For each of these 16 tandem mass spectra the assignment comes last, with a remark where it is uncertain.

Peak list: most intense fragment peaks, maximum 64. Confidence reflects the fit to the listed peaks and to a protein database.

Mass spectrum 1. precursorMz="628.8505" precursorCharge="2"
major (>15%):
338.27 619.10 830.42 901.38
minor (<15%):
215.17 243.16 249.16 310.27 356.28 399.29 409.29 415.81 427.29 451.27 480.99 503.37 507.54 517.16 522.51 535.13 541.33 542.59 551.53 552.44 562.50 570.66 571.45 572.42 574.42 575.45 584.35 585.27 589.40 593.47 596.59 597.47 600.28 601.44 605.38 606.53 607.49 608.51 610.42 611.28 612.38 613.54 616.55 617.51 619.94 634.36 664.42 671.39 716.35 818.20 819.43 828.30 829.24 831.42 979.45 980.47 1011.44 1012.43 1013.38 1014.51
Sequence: ELLAPVVDC[+57.0215]IK
P(correct): 0.90
Competing matches: none
Modified residues: carbamidomethylation on C9; Measured neutral mass: 1255.686 Da
Ion assignments:
535.13,y4
634.36,y5
830.42,y7
415.81,y7^2
901.38,y8
1014.51,y9
356.28,b3
427.29,b4
716.35,y6-NH3
338.27,b3-H2O
409.29,b4-H2O
605.38,b6-H2O
979.45,b9-H2O
215.17,a2
399.29,a4
831.42,y7 isotope
980.47,b9-H2O isotope

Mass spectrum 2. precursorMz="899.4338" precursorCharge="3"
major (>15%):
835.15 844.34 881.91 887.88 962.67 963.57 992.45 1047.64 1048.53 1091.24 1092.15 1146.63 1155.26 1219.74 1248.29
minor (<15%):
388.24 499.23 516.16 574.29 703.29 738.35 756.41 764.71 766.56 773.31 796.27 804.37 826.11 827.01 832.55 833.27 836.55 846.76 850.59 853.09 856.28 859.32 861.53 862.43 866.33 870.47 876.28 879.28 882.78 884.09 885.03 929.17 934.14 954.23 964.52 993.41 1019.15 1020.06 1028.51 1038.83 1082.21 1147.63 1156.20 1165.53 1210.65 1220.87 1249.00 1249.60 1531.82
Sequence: none found
Measured neutral mass: 2695.280 Da

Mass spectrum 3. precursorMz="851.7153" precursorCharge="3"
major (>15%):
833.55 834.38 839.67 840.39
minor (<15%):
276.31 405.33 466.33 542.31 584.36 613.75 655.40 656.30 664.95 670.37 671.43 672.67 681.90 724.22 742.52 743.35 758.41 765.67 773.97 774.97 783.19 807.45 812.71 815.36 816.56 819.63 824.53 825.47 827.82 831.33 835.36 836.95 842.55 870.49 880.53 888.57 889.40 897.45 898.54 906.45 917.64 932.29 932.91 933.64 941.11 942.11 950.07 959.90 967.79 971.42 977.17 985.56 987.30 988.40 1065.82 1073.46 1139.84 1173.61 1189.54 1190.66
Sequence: no reliable match
Measured neutral mass: 2552.124 Da

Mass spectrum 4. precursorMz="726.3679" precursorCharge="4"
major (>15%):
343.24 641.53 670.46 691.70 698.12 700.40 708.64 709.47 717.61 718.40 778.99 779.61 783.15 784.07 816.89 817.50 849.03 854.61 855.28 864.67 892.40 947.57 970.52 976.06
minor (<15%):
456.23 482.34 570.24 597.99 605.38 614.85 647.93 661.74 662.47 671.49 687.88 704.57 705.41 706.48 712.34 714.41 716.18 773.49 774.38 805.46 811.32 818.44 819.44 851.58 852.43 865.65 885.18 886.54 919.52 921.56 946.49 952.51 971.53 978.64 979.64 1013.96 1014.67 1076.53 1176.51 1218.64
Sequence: unassigned
Measured neutral mass: 2901.442 Da

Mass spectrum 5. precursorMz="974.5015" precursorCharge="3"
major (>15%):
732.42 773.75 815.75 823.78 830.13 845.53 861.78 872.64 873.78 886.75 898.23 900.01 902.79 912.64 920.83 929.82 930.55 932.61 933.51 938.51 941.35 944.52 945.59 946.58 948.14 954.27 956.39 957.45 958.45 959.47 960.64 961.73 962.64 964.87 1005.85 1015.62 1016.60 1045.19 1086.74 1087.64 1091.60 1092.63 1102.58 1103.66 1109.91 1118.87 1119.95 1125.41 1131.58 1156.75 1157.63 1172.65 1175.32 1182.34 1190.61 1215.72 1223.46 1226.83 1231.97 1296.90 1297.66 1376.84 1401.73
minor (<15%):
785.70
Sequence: not identified
Measured neutral mass: 2920.483 Da

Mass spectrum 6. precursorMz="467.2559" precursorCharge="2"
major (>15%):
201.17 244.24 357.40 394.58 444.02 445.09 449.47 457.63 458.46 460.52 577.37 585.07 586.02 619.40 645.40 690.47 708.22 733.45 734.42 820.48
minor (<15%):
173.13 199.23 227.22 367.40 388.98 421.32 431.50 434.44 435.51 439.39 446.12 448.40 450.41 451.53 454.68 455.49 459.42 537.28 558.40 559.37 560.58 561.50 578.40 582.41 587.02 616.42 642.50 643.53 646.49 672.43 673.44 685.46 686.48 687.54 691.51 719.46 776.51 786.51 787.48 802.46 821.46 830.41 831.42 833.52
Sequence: ISNFDLPK
P(correct): 0.90
Competing matches: none
Modified residues: none; Measured neutral mass: 932.497 Da
Ion assignments:
244.24,y2
357.40,y3
619.40,y5
733.45,y6
367.40,y6^2
820.48,y7
201.17,b2
577.37,b5
690.47,b6
787.48,b7
227.22,y2-NH3
802.46,y7-H2O
559.37,b5-H2O
672.43,b6-H2O
173.13,a2
458.46,precursor-H2O^2
578.40,b5 isotope
691.51,b6 isotope
734.42,y6 isotope
821.46,y7 isotope

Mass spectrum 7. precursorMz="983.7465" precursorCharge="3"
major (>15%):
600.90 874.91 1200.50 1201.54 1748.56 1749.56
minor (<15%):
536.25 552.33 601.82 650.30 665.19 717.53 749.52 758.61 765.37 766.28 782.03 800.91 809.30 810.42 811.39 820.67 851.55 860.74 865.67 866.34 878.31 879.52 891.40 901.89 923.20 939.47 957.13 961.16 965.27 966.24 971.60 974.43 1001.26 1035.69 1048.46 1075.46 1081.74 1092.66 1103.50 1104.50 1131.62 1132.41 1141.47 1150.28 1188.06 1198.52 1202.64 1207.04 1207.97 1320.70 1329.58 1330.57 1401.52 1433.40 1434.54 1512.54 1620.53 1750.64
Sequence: no confident match
Measured neutral mass: 2948.218 Da

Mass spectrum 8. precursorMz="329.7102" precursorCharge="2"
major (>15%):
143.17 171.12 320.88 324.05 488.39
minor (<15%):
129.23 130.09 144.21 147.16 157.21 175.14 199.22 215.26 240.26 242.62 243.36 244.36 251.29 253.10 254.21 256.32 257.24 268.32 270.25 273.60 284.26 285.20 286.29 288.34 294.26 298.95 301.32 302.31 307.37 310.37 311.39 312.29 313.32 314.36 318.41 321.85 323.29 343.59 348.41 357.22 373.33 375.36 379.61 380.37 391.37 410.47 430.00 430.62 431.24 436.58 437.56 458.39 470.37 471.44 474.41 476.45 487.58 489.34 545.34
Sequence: unknown
Measured neutral mass: 657.406 Da

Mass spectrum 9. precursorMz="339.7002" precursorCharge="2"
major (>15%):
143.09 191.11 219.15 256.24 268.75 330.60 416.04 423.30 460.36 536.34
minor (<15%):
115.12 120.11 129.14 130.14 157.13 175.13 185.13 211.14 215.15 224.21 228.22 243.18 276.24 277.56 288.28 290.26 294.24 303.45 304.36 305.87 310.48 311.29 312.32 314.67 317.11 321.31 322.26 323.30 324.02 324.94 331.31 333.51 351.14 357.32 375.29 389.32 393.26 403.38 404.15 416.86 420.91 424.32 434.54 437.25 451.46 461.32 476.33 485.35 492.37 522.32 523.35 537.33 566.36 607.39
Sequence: not identified
Measured neutral mass: 677.386 Da

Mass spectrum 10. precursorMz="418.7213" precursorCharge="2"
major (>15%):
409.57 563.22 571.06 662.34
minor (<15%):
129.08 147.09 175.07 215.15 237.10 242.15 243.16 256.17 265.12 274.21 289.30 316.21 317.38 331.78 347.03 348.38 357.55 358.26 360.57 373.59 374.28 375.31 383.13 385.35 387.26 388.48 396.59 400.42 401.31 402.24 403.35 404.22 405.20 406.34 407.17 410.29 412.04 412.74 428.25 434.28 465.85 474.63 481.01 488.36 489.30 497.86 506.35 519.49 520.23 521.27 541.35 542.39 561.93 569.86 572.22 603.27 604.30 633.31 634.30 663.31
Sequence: SSVESSLK
P(correct): 0.90
Competing matches: none
Modified residues: none; Measured neutral mass: 835.428 Da
Ion assignments:
434.28,y4
563.22,y5
662.34,y6
331.78,y6^2
175.07,b2
274.21,b3
129.08,y1-H2O
242.15,y2-H2O
243.16,y2-NH3
256.17,b3-H2O
409.57,precursor-H2O^2
663.31,y6 isotope

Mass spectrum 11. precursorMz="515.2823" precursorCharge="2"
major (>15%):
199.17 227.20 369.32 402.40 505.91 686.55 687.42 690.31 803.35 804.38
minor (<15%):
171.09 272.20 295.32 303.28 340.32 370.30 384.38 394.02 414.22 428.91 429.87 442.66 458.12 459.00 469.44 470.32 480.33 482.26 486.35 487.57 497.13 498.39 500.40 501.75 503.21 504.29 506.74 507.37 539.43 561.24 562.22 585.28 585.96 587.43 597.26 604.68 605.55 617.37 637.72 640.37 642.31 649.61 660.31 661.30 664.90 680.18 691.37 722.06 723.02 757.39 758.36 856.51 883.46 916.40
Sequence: LLLENNADK
P(correct): 0.85
Competing matches: none
Modified residues: none; Measured neutral mass: 1028.550 Da
Ion assignments:
561.24,y5
690.31,y6
803.35,y7
402.40,y7^2
916.40,y8
227.20,b2
340.32,b3
469.44,b4
883.46,b8
199.17,a2
562.22,y5 isotope
691.37,y6 isotope
804.38,y7 isotope

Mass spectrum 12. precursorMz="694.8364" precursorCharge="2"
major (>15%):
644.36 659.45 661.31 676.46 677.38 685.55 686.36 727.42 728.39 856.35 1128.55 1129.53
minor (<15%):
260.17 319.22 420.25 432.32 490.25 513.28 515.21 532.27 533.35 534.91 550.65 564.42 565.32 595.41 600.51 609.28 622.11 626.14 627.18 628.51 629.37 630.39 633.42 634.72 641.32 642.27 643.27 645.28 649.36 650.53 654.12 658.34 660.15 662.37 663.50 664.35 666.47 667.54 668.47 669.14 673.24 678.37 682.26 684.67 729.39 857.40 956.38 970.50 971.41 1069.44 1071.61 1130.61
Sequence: no reliable match
Measured neutral mass: 1387.658 Da

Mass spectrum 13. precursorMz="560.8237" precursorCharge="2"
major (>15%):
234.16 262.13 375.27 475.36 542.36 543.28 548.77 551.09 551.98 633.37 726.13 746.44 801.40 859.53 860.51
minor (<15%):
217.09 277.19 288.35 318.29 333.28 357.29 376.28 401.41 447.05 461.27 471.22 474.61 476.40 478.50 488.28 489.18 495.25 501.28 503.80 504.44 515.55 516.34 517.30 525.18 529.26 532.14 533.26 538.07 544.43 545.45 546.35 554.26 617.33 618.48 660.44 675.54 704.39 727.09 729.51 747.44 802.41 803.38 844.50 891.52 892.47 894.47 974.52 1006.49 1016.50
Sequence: NFIIEPFIK
P(correct): 0.90
Competing matches: none
Modified residues: none; Measured neutral mass: 1119.633 Da
Ion assignments:
504.44,y4
633.37,y5
746.44,y6
859.53,y7
503.80,y8^2
262.13,b2
375.27,b3
488.28,b4
617.33,b5
974.52,b8
729.51,y6-NH3
357.29,b3-H2O
471.22,b4-NH3
844.50,b7-NH3
234.16,a2
551.98,precursor-H2O^2
376.28,b3 isotope
747.44,y6 isotope
860.51,y7 isotope

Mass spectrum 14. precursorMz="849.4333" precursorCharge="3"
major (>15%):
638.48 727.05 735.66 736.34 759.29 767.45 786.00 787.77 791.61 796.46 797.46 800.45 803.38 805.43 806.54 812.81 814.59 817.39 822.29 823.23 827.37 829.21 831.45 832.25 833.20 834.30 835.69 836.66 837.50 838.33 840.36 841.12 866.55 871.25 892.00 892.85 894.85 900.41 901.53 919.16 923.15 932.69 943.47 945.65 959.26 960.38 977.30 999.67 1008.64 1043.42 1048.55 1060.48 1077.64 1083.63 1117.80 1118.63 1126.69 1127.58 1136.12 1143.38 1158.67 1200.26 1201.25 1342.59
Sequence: no confident match
Measured neutral mass: 2545.278 Da

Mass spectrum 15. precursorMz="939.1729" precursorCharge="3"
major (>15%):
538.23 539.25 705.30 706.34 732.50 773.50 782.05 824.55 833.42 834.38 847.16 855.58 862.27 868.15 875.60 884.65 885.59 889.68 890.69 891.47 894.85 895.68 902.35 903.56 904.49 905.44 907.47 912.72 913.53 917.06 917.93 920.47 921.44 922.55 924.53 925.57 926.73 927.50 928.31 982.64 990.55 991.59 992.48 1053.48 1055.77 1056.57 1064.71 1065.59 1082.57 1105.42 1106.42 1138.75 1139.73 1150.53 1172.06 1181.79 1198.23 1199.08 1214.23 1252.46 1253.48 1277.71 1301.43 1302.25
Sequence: unknown
Measured neutral mass: 2814.497 Da

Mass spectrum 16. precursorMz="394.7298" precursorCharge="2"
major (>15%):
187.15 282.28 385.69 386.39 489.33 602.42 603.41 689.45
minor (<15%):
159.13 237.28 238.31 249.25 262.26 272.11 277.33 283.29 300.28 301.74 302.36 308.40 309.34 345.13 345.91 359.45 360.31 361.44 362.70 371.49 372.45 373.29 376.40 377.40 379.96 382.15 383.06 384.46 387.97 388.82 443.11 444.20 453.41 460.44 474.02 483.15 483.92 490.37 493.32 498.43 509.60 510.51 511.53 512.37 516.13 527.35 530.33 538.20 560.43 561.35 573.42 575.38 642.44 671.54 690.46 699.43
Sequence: VSIVQDK
P(correct): 0.80
Competing matches: none
Measured neutral mass: 787.445 Da
Ion assignments:
262.26,y2
489.33,y4
602.42,y5
301.74,y5^2
689.45,y6
187.15,b2
300.28,b3
527.35,b5
642.44,b6
282.28,b3-H2O
159.13,a2
385.69,precursor-H2O^2
490.37,y4 isotope
603.41,y5 isotope
690.46,y6 isotope

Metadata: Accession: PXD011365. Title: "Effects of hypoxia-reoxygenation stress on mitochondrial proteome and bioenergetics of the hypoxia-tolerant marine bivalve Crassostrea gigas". The sample analysed here came from Magallana gigas. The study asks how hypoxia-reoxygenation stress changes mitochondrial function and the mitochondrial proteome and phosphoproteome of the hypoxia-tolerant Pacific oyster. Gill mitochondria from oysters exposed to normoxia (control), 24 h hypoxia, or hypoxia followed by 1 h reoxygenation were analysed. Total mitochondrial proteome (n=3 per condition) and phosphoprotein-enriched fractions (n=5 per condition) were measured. The digesting enzyme was trypsin. Fragments were measured at unit resolution, so match them within 0.5 m/z.